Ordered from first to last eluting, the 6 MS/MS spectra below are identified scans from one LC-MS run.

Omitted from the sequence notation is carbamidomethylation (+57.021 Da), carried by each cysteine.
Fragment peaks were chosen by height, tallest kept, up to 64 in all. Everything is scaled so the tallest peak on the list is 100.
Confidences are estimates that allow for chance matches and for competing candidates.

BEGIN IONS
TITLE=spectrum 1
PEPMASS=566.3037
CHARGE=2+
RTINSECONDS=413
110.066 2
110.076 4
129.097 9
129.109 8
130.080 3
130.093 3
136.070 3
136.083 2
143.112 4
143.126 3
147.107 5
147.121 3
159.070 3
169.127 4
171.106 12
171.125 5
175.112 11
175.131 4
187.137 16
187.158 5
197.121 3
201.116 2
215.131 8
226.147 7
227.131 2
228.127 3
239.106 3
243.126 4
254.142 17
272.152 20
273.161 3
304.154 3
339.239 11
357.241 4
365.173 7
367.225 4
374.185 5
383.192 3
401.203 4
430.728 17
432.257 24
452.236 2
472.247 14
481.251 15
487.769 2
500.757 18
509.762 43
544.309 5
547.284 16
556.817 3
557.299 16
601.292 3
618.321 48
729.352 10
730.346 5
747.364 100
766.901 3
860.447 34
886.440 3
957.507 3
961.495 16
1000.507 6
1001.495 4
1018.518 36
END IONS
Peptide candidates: {"IGTIEADKER": "confident"}
PTMs: none; Formula: C47H82N14O18; Cleavages seen: 7 of 9; Protein match: Inosine-5'-monophosphate dehydrogenase 4 (IMD4, P50094); Protein positions: 255-264; Precursor neutral mass: 1130.593 Da; Cleavage: one end was not made by the enzyme
Annotated peaks: y6^2+ (374.185), int. GTIE (401.203), y7^2+ (430.728), y3 (432.257), y8-18^2+ (472.247), y8^2+ (481.251), y9-18^2+ (500.757), y9^2+ (509.762), y4 (547.284), parent-18^2+ (557.299), y5-17 (601.292), y5 (618.321), y6-18 (729.352), y6 (747.364), y7 (860.447), y8 (961.495), y9-18 (1000.507), y9-17 (1001.495), y9 (1018.518)

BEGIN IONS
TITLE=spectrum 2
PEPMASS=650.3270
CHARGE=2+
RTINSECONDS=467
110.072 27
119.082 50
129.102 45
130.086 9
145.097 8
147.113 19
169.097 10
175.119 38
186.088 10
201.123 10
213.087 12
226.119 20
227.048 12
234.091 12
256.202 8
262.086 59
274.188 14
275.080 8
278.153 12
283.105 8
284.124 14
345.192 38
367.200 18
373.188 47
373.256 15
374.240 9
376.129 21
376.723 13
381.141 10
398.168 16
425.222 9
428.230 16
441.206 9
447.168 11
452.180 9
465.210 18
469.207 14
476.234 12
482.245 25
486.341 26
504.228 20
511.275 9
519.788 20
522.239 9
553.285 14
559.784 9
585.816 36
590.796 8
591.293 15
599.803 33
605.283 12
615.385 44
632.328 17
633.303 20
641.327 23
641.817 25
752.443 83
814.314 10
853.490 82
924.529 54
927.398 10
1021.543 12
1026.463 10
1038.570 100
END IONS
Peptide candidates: {"TCNATHELVVR": "confident"}
PTMs: only the fixed ones; Formula: C53H90N18O18S; Cleavages seen: 10 of 10; Protein match: V-type proton ATPase catalytic subunit A (VMA1, P17255); Protein positions: 357-367; Precursor neutral mass: 1298.639 Da; Cleavage: one end was not made by the enzyme
Annotated peaks: Imm-H (110.072), y1 (175.119), int. NA (186.088), a2 (234.091), b2 (262.086), y2 (274.188), int. CN (275.080), y3 (373.256), b3 (376.129), y6^2+ (376.723), b4 (447.168), y4 (486.341), y9-17^2+ (511.275), y9^2+ (519.788), y10-18^2+ (590.796), y10-17^2+ (591.293), y10^2+ (599.803), y5 (615.385), parent-18^2+ (641.327), parent-17^2+ (641.817), y6 (752.443), b7 (814.314), y7 (853.490), y8 (924.529), b8 (927.398), y9-17 (1021.543), b9 (1026.463), y9 (1038.570)

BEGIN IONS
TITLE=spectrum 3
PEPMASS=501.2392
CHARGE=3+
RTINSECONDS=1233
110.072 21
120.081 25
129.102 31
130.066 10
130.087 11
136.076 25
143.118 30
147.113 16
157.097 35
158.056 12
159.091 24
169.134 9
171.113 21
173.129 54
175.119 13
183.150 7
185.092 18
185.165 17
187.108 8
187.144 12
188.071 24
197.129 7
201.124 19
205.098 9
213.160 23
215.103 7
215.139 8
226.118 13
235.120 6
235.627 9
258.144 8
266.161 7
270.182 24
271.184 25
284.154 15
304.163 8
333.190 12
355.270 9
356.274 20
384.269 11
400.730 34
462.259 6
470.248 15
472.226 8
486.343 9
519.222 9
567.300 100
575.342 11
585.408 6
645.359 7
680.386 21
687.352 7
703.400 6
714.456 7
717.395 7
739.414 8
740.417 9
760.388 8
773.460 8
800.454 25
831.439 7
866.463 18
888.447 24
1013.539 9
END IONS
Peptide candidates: {"SPGSCFWLPHGTR": "confident"}
PTMs: only the fixed ones; Formula: C67H96N20O18S; Cleavages seen: 9 of 12; Protein match: Threonine--tRNA ligase, cytoplasmic (THS1, P04801); Protein positions: 346-358; Precursor neutral mass: 1500.696 Da; Cleavage: one end was not made by the enzyme
Annotated peaks: Imm-H (110.072), Imm-F (120.081), a2 (157.097), Imm-W (159.091), y1 (175.119), b2 (185.092), y4^2+ (235.627), y5^2+ (284.154), y3 (333.190), y4 (470.248), y12^3+ (472.226), y5 (567.300), y6 (680.386), y7 (866.463), y8 (1013.539)

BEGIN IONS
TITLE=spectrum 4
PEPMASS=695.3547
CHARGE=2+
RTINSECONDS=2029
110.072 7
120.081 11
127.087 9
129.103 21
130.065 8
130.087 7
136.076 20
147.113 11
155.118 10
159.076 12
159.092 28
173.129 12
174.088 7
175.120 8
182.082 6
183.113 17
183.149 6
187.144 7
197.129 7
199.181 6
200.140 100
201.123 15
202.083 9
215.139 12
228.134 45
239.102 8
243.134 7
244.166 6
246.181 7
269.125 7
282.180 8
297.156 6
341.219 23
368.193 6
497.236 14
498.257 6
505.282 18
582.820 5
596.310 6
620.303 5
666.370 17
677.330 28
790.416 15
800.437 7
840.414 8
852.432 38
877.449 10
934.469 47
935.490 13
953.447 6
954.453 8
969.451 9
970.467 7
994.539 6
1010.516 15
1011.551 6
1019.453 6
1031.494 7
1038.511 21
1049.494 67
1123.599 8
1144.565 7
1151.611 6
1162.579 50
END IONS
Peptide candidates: {"NLLDGSLGDCVVK": "confident"}
PTMs: only the fixed ones; Formula: C58H100N16O21S; Cleavages seen: 10 of 12; Protein match: Coatomer subunit alpha (COP1, P53622); Protein positions: 190-202; Precursor neutral mass: 1388.695 Da; Cleavage: one end was not made by the enzyme
Annotated peaks: y1-18 (129.103), y1-17 (130.087), y1 (147.113), int. SL-28 (173.129), int. SL-18 (183.113), a2 (200.140), int. SL (201.123), b2 (228.134), y2 (246.181), b3 (341.219), y4 (505.282), y5 (620.303), y6 (677.330), y7 (790.416), y8 (877.449), y9 (934.469), y10-18 (1031.494), y10 (1049.494), y11-18 (1144.565), y11 (1162.579)

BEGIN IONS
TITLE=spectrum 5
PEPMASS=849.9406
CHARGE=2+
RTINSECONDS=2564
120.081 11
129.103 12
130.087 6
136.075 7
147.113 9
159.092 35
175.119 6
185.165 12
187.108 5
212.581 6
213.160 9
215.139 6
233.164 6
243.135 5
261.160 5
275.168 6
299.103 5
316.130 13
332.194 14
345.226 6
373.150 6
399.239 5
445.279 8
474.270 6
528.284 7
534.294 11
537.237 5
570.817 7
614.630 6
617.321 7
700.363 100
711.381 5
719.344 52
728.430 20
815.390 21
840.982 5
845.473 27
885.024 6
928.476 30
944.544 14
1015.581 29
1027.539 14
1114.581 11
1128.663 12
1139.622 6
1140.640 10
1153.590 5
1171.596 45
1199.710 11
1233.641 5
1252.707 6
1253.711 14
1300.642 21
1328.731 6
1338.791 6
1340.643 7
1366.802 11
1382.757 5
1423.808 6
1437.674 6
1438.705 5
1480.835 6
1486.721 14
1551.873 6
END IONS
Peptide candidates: {"LVWEGSVLDPEEGIR": "confident"}
PTMs: none; Formula: C76H119N19O25; Cleavages seen: 11 of 14; Protein match: Citrate synthase, mitochondrial (CIT1, P00890); Protein positions: 90-104; Precursor neutral mass: 1697.867 Da; Cleavage: one end was not made by the enzyme
Annotated peaks: Imm-W (159.092), y1 (175.119), a2 (185.165), int. SV (187.108), b2 (213.160), int. WE (316.130), y3 (345.226), int. WEG (373.150), b3 (399.239), y4 (474.270), b4 (528.284), y6 (700.363), y7 (815.390), y8 (928.476), y9 (1027.539), y10 (1114.581), y11-18 (1153.590), y11 (1171.596), y12 (1300.642), y13 (1486.721)

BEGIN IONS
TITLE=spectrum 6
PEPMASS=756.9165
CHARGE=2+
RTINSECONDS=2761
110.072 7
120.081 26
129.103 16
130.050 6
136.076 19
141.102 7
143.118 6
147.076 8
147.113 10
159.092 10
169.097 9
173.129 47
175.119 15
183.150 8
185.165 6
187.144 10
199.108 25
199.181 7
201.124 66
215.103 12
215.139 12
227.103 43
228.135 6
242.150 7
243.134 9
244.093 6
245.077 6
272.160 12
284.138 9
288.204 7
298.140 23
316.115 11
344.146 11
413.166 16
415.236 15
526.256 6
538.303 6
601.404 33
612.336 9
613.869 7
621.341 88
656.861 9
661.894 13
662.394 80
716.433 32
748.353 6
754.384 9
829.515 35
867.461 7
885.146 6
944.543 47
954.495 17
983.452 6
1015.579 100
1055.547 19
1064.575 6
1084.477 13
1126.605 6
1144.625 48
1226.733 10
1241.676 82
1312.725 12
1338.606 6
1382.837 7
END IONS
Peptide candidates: {"SLAPEADLDSLIIR": "confident"}
PTMs: none; Formula: C66H113N17O23; Cleavages seen: 10 of 13; Protein match: 26S proteasome regulatory subunit 6B homolog (RPT3, P33298); Protein positions: 361-374; Precursor neutral mass: 1511.818 Da; Cleavage: one end was not made by the enzyme
Annotated peaks: int. AP-28 (141.102), int. AP (169.097), a2 (173.129), y1 (175.119), int. PE-28 (199.108), b2 (201.124), int. PE (227.103), b3 (272.160), y2 (288.204), int. APE (298.140), int. EAD (316.115), int. DLD (344.146), int. PEAD (413.166), y5 (601.404), y11-18^2+ (612.336), y11^2+ (621.341), y12^2+ (656.861), y6 (716.433), y7 (829.515), y8 (944.543), y9 (1015.579), y10-18 (1126.605), y10 (1144.625), y11 (1241.676), y12 (1312.725)

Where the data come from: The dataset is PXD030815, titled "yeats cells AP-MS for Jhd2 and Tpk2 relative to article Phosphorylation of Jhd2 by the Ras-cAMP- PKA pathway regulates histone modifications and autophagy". The sample material stems from Saccharomyces cerevisiae. Sample conditions: material: affinity-purified protein complexes from cell lysate; medium: YPD rich medium; time: grown to OD600 1.0; extract: anti-FLAG or IgG bead affinity purification, on-bead trypsin digest. Digestion was done with trypsin. Fragmentation by HCD; spectra measured on Q Exactive HF.